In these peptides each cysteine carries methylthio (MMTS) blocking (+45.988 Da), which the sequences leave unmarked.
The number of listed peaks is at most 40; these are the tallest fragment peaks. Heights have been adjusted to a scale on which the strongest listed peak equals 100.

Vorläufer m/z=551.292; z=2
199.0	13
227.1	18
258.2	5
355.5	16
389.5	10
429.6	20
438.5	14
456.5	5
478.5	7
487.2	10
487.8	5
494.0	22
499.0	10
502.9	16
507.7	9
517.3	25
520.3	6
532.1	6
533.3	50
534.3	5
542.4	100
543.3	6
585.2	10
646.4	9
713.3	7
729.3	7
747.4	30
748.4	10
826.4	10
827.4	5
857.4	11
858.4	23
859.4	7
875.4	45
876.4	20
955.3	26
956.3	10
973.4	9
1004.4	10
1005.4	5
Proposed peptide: PEQTEKLEK
ID confidence: near certain
Modified residues: none
Molecular formula: C47H80N12O18
Monoisotopic mass: 1100.5714 Da
Share of listed intensity explained: 73%
Precursor neutral mass: 1100.569 Da
Residues whose order the peaks leave open: none
Peaks accounted for: 199.0 -> a2, 227.1 -> b2, 258.2 -> y2-H2O, 438.5 -> y7++, 494.0 -> y8-H2O++, 502.9 -> y8++, 517.3 -> y4, 542.4 -> prec-H2O++, 585.2 -> b5, 646.4 -> y5, 713.3 -> b6, 729.3 -> y6-H2O, 747.4 -> y6, 748.4 -> y6 13C, 826.4 -> b7, 827.4 -> b7 13C, 857.4 -> y7-H2O, 858.4 -> y7-NH3, 859.4 -> y7-NH3 13C, 875.4 -> y7, 876.4 -> y7 13C, 955.3 -> b8, 956.3 -> b8 13C, 1004.4 -> y8, 1005.4 -> y8 13C

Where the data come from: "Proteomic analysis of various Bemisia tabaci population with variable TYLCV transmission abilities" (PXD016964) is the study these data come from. The sample originates from Bemisia tabaci. Experimental condition: material: whole adult insects; medium: cotton seedlings. For digestion, trypsin was used. Measured on LTQ Orbitrap Velos. Expect fragment mass errors of up to 0.5 m/z.